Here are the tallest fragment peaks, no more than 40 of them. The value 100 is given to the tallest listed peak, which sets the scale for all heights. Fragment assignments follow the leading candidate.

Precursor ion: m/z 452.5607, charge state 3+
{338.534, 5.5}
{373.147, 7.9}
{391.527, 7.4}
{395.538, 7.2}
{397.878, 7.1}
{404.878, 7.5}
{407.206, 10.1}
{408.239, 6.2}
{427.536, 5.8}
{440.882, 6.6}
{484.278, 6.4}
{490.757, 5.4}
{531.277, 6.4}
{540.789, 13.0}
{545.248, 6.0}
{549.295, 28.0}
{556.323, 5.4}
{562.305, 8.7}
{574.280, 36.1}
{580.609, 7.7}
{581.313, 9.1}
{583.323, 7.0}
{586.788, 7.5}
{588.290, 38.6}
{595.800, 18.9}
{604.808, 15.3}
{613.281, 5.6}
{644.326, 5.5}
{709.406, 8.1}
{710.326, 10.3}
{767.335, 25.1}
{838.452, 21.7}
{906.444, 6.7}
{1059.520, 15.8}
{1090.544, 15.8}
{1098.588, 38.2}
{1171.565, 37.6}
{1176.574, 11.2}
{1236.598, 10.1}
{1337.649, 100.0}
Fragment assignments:
- y4, 581.313
- y5, 709.406
- y6, 838.452
- y8(2+), 549.295
- b9(2+), 595.800
- y8-NH3(2+), 540.789
- y9-H2O(2+), 604.808
- b9-H2O(2+), 586.788
Sequence: EEMKEKMRKF (99%)
Modifications: none
Formula: C58H98N16O17S2
Explained intensity: 20%
Cleavages seen: 5 of 9
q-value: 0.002

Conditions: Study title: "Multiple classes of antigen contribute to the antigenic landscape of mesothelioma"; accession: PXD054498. Source species: Homo sapiens. Keep in mind that nobody digested this sample with a protease before measuring it. MS/MS acquired on Bruker Daltonics timsTOF series.